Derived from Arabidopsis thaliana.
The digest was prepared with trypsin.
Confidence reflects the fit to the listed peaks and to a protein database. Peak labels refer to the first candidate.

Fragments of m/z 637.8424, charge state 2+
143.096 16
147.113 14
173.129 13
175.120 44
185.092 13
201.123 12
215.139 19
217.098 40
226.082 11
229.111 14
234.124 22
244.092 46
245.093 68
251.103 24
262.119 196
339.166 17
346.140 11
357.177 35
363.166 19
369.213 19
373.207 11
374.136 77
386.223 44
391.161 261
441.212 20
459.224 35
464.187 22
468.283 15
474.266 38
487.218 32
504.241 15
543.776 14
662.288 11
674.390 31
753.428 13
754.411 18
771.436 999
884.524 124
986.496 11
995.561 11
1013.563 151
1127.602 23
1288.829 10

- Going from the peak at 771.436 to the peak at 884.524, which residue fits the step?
  The spacing comes out at 113.088. That corresponds to leucine or isoleucine (L/I), residue mass 113.084.

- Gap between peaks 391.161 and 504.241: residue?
  Taking the difference yields 113.080, in agreement with leucine or isoleucine (L/I), residue mass 113.084.

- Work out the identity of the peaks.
  y(1)+ (175.120), y(4)+ (474.266), y(6)+ (674.390), y(7)+ (771.436), y(7)++ (386.223), y(8)+ (884.524), y(9)+ (1013.563), y(10)+ (1127.602), b(2)+ (262.119), b(3)+ (391.161), b(4)+ (504.241), y(7)-H2O+ (753.428), y(7)-NH3+ (754.411), y(9)-H2O+ (995.561), b(2)-NH3+ (245.093), b(3)-NH3+ (374.136), b(4)-NH3+ (487.218), a(2)+ (234.124), a(3)+ (363.166), internal SI-CO (173.129), internal PS (185.092), internal SI (201.123), internal NE-H2O (226.082), internal NE (244.092), internal NEL-H2O (339.166), internal NEL (357.177), internal PSIA (369.213), internal PSIAV (468.283)

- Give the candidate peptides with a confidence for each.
  #1 FNELPSIAVER 0.99

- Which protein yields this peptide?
  DEAD-box ATP-dependent RNA helicase 9, mitochondrial (RH9, Q9LUW6), residues 483 to 493; the same sequence is also encoded elsewhere (other genes: 3).

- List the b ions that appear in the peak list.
  b2, b3 and b4.

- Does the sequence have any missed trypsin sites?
  None.

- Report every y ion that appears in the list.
  y1, y4, y6, y7, y8, y9 and y10.